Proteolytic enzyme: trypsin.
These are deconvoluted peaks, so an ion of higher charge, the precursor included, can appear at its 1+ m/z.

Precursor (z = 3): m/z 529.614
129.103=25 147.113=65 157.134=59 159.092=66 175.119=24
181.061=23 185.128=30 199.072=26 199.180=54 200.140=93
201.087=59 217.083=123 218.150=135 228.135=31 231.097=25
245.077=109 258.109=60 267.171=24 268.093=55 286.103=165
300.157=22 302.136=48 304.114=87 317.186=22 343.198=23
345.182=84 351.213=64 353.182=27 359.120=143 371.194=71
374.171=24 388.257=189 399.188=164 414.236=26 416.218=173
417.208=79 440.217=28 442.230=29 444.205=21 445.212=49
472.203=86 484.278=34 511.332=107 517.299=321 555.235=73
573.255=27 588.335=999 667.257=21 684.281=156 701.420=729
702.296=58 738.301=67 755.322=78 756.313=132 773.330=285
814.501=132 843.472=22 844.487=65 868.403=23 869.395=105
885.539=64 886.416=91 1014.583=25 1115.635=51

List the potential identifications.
{"DENLTEALLAEGLAK": 0.99}

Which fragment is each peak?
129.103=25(y1-H2O) 147.113=65(y1) 157.134=59(internal AL-CO) 159.092=66(?) 175.119=24(?)
181.061=23(?) 185.128=30(internal AL) 199.072=26(?) 199.180=54(?) 200.140=93(y2-H2O)
201.087=59(internal EA) 217.083=123(a2) 218.150=135(y2) 228.135=31(internal NL) 231.097=25(internal TE)
245.077=109(b2) 258.109=60(internal AEG) 267.171=24(?) 268.093=55(?) 286.103=165(?)
300.157=22(internal EGL) 302.136=48(internal TEA) 304.114=87(?) 317.186=22(?) 343.198=23(?)
345.182=84(?) 351.213=64(y7^2) 353.182=27(?) 359.120=143(b3) 371.194=71(internal LAEG)
374.171=24(?) 388.257=189(y4) 399.188=164(?) 414.236=26(?) 416.218=173(?)
417.208=79(?) 440.217=28(?) 442.230=29(?) 444.205=21(?) 445.212=49(?)
472.203=86(b4) 484.278=34(?) 511.332=107(?) 517.299=321(y5) 555.235=73(?)
573.255=27(b5) 588.335=999(y6) 667.257=21(?) 684.281=156(b6-H2O) 701.420=729(y7)
702.296=58(b6) 738.301=67(?) 755.322=78(b7-H2O) 756.313=132(?) 773.330=285(b7)
814.501=132(y8) 843.472=22(?) 844.487=65(?) 868.403=23(b8-H2O) 869.395=105(b8-NH3)
885.539=64(y9) 886.416=91(b8) 1014.583=25(y10) 1115.635=51(y11)

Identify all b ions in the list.
b2, b3, b4, b5, b6, b7 and b8.

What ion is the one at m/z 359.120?
m/z 359.120 corresponds to b3, i.e. the first 3 residues (DEN), charge 1+.

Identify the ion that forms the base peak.
m/z 588.335 = y6; the last 6 residues (AEGLAK), charge 1+.